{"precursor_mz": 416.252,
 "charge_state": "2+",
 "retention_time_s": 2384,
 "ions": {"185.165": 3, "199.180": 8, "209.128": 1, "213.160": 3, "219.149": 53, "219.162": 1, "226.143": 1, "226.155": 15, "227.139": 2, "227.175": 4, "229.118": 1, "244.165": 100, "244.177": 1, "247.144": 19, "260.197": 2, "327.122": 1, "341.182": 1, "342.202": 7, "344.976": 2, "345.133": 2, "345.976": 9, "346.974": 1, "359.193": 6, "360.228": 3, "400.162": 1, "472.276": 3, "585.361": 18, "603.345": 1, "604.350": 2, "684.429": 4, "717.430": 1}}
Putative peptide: FVLIDPK
Confidence: 99%
Alternative assignments: none close
Elemental formula: C41H66N8O10
Monoisotopic mass: 830.4902 Da
Bonds covered: 5 of 6
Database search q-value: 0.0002
From protein: DNA translocase FtsK (ftsK, Q8KBK0)
Location: 499-505
Taxon: Chlorobaculum tepidum
Precursor neutral mass: 830.489 Da
Order not shown by the fragments: P6-K7
Ions assigned: 244.165 -> y2; 359.193 -> y3; 472.276 -> y4; 585.361 -> y5; 684.429 -> y6; 247.144 -> b2; 360.228 -> b3; 226.155 -> y2-18; 227.139 -> y2-17; 341.182 -> y3-18; 219.149 -> a2; 185.165 -> internal VL-28; 199.180 -> internal LI-28; 213.160 -> internal VL; 227.175 -> internal LI; 229.118 -> internal ID; 342.202 -> internal LID

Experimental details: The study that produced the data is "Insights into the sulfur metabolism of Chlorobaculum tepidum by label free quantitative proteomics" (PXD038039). The sample under study is from Chlorobaculum tepidum TLS. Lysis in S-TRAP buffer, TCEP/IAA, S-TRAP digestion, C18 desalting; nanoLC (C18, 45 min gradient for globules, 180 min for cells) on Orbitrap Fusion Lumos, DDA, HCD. Sample conditions: material: extracellular sulfur globules; time: 20 hours post incubation. enzyme=trypsin. The data were collected using HCD fragmentation.